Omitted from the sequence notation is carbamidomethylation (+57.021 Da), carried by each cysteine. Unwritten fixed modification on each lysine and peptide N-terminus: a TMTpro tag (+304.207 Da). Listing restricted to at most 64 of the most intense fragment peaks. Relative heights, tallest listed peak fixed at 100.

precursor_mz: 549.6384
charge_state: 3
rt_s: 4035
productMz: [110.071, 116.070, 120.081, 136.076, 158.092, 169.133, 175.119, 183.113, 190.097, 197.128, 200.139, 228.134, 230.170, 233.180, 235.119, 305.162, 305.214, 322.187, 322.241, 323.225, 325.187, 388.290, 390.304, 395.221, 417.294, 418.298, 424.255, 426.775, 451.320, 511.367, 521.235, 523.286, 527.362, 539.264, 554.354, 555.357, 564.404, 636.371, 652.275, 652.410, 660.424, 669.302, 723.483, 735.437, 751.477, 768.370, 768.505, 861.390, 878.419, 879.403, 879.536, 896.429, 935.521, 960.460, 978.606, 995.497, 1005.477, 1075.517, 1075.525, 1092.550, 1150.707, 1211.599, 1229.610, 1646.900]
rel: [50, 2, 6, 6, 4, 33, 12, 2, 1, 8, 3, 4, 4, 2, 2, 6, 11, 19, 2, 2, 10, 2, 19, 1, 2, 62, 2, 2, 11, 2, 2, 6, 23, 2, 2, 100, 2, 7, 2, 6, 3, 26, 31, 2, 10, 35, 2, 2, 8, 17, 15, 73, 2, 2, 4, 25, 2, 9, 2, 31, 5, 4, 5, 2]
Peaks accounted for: 175.119: y1+, 322.187: y2+, 669.302: y5+, 768.370: y6+, 896.429: y7+, 995.497: y8+, 1092.550: y9+, 1229.610: y10+, 418.298: b1+, 555.357: b2+, 652.410: b3+, 751.477: b4+, 879.536: b5+, 978.606: b6+, 158.092: y1-NH3+, 305.162: y2-NH3+, 521.235: y4-NH3+, 652.275: y5-NH3+, 878.419: y7-H2O+, 879.403: y7-NH3+, 1075.525: y9-NH3+, 1211.599: y10-H2O+, 390.304: a1+, 527.362: a2+, 723.483: a4+, 1646.900: parent+, 169.133: PV-CO internal, 197.128: PV internal, 200.139: VQ-CO internal, 228.134: VQ internal, 235.119: HP internal, 325.187: PVQ internal, 424.255: PVQV internal, 110.071: imm. H, 120.081: imm. F, 305.214: intact tag
Match: IHPVQVMSEFR
Est. probability: 99%
Mods: only the fixed ones | Monoisotopic mass: 1645.8935 Da | Precursor error: -0.1 ppm | Backbone bonds with an ion: 8 of 10 | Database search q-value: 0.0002 | Organism: Rattus norvegicus | Stretches of unproven order: M7-E9

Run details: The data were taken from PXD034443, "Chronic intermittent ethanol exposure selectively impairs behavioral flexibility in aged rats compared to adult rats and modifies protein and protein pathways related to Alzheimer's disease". The sample was taken from Rattus norvegicus. Recorded for this sample: material: hippocampus; time: young adult (8 weeks old at start); tmt mix: ethanol gavage and water gavage rats; fraction: 9. Digestion: trypsin. Source instrument: Q Exactive HF.